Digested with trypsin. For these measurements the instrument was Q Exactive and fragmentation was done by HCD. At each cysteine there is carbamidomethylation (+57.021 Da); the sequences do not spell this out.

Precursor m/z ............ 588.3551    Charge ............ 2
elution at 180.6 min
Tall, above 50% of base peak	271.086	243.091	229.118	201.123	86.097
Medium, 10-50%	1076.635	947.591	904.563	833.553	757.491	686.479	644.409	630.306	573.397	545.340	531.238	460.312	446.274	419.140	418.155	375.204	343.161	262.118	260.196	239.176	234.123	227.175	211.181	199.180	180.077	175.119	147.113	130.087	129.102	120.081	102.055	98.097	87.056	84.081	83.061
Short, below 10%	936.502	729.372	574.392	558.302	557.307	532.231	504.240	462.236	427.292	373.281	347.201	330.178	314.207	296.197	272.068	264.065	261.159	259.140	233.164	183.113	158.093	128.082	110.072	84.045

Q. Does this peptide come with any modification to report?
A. None to report.

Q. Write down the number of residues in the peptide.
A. Residue count: 10.

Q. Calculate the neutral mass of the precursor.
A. Applying (m/z − 1.00728) × 2 yields 1174.696 Da.

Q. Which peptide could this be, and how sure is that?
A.
1. VENFIISLIK (0.99)

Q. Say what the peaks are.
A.
  201.123 a2
  86.097 imm. L/I
  229.118 b2
  120.081 imm. F
  460.312 y4
  573.397 y5
  947.591 y8
  686.479 y6
  147.113 y1
  102.055 imm. E
  234.123 int NF-CO
  343.161 b3
  375.204 int NFI
  833.553 y7
  129.102 y1-H2O
  84.081 imm. K-NH3
  262.118 int NF
  87.056 imm. N
  260.196 y2
  199.180 int II-CO
  130.087 y1-NH3
  227.175 int II
  1076.635 y9
  314.207 int IIS
  261.159 int FI
  84.045 imm. E-H2O
  427.292 int IISL
  233.164 int FI-CO
  296.197 int IIS-H2O
  373.281 y3

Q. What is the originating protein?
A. Inositol-1-monophosphatase (IMPA1, H0ZN52), residues 50 to 59.

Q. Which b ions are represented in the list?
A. b2 and b3.

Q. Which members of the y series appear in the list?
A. y1, y2, y3, y4, y5, y6, y7, y8 and y9.